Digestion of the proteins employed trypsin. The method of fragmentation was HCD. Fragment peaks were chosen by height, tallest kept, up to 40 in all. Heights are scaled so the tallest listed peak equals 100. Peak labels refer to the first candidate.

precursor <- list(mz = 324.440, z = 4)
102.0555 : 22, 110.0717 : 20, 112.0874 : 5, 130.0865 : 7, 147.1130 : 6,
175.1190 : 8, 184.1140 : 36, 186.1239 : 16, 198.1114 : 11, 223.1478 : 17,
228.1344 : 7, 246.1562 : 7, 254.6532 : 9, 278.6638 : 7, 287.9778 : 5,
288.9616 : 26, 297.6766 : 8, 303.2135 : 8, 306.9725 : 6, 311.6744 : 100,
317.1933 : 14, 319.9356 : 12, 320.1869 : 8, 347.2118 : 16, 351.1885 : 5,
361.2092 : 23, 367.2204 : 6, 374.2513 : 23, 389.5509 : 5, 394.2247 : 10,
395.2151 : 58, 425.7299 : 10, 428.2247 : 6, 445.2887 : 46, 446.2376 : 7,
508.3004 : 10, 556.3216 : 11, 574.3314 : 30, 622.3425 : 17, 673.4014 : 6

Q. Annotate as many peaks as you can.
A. 147.11 -> y1, 303.21 -> y2, 374.25 -> y3, 445.29 -> y4, 223.15 -> y4++, 574.33 -> y5, 673.40 -> y6, 394.22 -> y7++, 395.22 -> b3, 198.11 -> b3++, 508.30 -> b4, 254.65 -> b4++, 622.34 -> b5, 311.67 -> b5++, 361.21 -> b6++, 425.73 -> b7++, 130.09 -> y1-NH3, 556.32 -> y5-H2O, 278.66 -> y5-H2O++, 367.22 -> a3, 319.94 -> parent-H2O++++, 228.13 -> LN internal, 428.22 -> EAAR internal, 102.06 -> E immonium, 110.07 -> H immonium, 112.09 -> R-NH3 immonium, 320.19 -> parent-H2O++++ isotope

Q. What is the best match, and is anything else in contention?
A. RTHLNVEAARK
Confidence: high

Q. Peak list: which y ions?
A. y1, y2, y3, y4, y5, y6 and y7.

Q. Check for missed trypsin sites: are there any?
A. The missed-cleavage count is 2, with no cut after R1 and R10.

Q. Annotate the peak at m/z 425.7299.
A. m/z 425.7299 is b7++: the first 7 residues (RTHLNVE), charge 2+.